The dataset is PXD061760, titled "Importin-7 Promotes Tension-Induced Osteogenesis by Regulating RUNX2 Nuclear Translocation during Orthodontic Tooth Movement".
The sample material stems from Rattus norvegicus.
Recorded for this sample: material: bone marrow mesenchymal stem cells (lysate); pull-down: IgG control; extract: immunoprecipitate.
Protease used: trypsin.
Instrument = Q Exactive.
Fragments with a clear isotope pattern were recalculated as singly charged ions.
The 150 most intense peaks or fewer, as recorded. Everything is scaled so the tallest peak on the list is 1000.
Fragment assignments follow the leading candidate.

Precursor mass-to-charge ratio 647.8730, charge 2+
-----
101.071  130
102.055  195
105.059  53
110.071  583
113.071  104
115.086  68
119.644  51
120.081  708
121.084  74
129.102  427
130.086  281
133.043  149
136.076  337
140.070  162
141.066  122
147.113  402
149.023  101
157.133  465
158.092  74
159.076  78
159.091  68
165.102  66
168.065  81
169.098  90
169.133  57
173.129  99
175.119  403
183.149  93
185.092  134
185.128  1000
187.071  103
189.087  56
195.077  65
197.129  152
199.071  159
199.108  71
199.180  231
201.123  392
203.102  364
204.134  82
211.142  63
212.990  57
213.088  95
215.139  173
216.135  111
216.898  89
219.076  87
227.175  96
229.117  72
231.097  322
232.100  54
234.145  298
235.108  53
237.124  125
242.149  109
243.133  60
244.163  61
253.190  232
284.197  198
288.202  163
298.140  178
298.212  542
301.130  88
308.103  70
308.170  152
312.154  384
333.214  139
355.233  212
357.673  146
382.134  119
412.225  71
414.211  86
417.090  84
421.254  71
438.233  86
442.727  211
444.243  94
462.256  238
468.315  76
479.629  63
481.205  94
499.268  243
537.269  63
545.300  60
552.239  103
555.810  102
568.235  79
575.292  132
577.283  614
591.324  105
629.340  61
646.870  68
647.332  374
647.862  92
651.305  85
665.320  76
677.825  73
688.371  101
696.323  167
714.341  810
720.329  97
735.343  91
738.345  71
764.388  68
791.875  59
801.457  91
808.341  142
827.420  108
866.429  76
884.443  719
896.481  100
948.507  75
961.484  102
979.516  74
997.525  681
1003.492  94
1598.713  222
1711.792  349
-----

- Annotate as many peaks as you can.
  {"147.11": "y1", "234.15": "y2", "333.21": "y3", "462.26": "y4", "577.28": "y5", "714.34": "y6", "357.67": "y6^2+", "827.42": "y7", "414.21": "y7^2+", "884.44": "y8", "442.73": "y8^2+", "997.53": "y9", "499.27": "y9^2+", "555.81": "y10^2+", "591.32": "y11^2+", "185.13": "b2", "298.21": "b3", "468.32": "b5", "129.10": "y1-18", "130.09": "y1-17", "216.14": "y2-18", "444.24": "y4-18", "696.32": "y6-18", "866.43": "y8-18", "979.52": "y9-18", "157.13": "a2", "199.18": "internal-IL-28", "201.12": "internal-EV-28", "227.18": "internal-IL", "229.12": "internal-EV", "284.20": "internal-ILG", "308.17": "internal-GIH", "355.23": "internal-AILG", "382.13": "internal-HN(+0.98)E", "421.25": "internal-LGIH", "481.21": "internal-HN(+0.98)EV", "102.06": "imm. E", "110.07": "imm. H"}

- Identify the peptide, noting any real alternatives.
  LAILGIHN(+0.98)EVSK
Certainty: very strong